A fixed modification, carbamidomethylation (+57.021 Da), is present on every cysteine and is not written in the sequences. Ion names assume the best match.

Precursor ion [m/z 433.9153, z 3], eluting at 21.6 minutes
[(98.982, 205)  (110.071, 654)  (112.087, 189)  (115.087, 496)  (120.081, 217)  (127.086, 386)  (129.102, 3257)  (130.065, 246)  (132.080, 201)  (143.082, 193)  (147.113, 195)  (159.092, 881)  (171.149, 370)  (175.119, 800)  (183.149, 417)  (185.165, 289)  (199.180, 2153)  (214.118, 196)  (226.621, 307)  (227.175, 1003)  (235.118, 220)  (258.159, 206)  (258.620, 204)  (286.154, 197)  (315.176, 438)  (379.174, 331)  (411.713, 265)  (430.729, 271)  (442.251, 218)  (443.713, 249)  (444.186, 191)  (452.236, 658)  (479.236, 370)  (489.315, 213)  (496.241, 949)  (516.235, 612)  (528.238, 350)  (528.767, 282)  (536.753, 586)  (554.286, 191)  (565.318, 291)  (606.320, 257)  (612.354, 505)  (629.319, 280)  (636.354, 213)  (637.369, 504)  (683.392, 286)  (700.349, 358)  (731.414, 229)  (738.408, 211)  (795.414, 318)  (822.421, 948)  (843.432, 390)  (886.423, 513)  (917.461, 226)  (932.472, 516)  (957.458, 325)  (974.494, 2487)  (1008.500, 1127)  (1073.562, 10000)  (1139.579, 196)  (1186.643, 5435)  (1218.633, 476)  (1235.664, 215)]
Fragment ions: 175.119 is y(1), 430.729 is y(7)++, 974.494 is y(8), 1073.562 is y(9), 1186.643 is y(10), 227.175 is b(2), 442.251 is y(3)-NH3, 612.354 is y(5)-NH3, 683.392 is y(6)-NH3, 843.432 is y(7)-NH3, 479.236 is y(8)-NH3++, 528.767 is y(9)-NH3++, 199.180 is a(2), 214.118 is VN internal, 112.087 is imm R-NH3
Call: ILVNCAGIQRR [very strong, 99%]
Modified residues: only the fixed ones
Elemental formula: C54H98N20O15S
Theoretical neutral mass: 1298.7241 Da
Share of listed intensity explained: 53%
Backbone bonds with an ion: 5 of 10
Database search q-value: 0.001
Protein: Ketoreductase domain-containing protein (SMACR_06813, A0A8S8ZPS9)
Protein positions: 96-106
Protein's organism: Sordaria macrospora
Measured neutral mass: 1298.724 Da
Order not shown by the fragments: C5-R10

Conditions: Species sampled: Sordaria macrospora. Experimental condition: strain: R19027 (wild type); genotype: wild type; genome: PRJNA391581; material: mycelium; time: 7 days; medium: BMM liquid medium; method: trypsin digestion, pH 8. Protein digestion was performed with trypsin.